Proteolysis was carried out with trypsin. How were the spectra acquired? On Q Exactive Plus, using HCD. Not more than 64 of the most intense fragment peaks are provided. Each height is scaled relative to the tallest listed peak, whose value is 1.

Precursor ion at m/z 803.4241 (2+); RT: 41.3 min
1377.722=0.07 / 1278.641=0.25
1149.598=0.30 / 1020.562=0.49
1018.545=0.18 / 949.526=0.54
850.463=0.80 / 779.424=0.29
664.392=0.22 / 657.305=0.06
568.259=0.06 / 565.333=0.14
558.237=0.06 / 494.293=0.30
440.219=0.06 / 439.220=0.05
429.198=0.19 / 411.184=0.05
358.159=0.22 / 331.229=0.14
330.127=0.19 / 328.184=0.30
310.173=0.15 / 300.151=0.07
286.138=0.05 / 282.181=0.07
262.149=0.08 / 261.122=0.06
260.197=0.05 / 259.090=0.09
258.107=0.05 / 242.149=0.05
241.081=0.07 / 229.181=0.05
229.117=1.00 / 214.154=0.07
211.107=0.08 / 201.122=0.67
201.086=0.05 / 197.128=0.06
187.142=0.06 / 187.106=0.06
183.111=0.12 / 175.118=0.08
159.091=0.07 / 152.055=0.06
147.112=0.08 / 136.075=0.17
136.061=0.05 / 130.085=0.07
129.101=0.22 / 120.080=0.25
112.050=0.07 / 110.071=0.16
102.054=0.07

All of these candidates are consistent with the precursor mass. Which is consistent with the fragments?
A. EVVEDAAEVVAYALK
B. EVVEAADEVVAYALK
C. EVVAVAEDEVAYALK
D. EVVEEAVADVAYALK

Choice D (EVVEEAVADVAYALK). Looking at matched b and y ions, we get 11 for A, 11 for B, 10 for C and 16 for D.

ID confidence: confident, 99%
Interpreted peaks: a1 102.054; y1-18 129.101; y1-17 130.085; immonium Y 136.075; y1 147.112; internal EA 201.086; a2 201.122; b2-18 211.107; b2 229.117; internal EE-18 241.081; internal AVA 242.149; internal EE 259.090; y2 260.197; internal VAD 286.138; internal EAV 300.151; b3-18 310.173; b3 328.184; internal EEA 330.127; y3 331.229; internal VEE 358.159; internal VEEA 429.198; b4-18 439.220; y4 494.293; y5 565.333; b5-18 568.259; b6 657.305; y6 664.392; y7 779.424; y8 850.463; y9 949.526; y10 1020.562; y11 1149.598; y12 1278.641; y13 1377.722